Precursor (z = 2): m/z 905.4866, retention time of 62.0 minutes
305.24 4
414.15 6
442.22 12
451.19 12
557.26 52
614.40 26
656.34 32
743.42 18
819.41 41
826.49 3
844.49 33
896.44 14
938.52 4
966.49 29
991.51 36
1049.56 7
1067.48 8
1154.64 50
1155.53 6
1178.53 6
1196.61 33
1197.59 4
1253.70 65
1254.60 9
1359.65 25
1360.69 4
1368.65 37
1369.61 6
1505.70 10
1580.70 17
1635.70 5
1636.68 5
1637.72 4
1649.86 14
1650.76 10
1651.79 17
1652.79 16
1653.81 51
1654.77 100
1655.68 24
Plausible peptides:
1. (tmtpro)-HDVYFTEYK(tmtpro) (prob. 99%)
Modifications: a TMTpro tag on the N-terminus and a TMTpro tag on K9 | Calculated mass: 1808.9594 Da | Precursor mass error: -0.4 ppm | Explained intensity: 67% | Bond coverage: 8 of 8 | Taxon: Streptomyces formicae | Precursor neutral mass: 1808.959 Da
Interpreted peaks:
- 451.19: y1
- 614.40: y2
- 743.42: y3
- 844.49: y4
- 991.51: y5
- 1154.64: y6
- 1253.70: y7
- 1368.65: y8
- 442.22: b1
- 557.26: b2
- 656.34: b3
- 819.41: b4
- 966.49: b5
- 1067.48: b6
- 1196.61: b7
- 1359.65: b8
- 826.49: y4-H2O
- 1049.56: b6-H2O
- 1178.53: b7-H2O
- 938.52: a5
- 896.44: precursor-H2O^2
- 1155.53: y6 isotope
- 1197.59: b7 isotope
- 1254.60: y7 isotope
- 1360.69: b8 isotope
- 1369.61: y8 isotope

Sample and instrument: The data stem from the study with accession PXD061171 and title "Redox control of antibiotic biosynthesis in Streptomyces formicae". The sample under study is from Streptomyces formicae. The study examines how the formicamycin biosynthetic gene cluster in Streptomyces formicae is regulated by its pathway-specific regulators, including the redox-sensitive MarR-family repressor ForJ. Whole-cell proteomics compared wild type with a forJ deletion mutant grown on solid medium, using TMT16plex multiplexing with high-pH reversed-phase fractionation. Experimental condition: material: whole-cell biomass; medium: SFM agar; time: 5 days growth. The protein sample was treated with trypsin for digestion. Note that the data were acquired on Orbitrap Eclipse with CID fragmentation. Fragment m/z values are accurate only to about 0.5.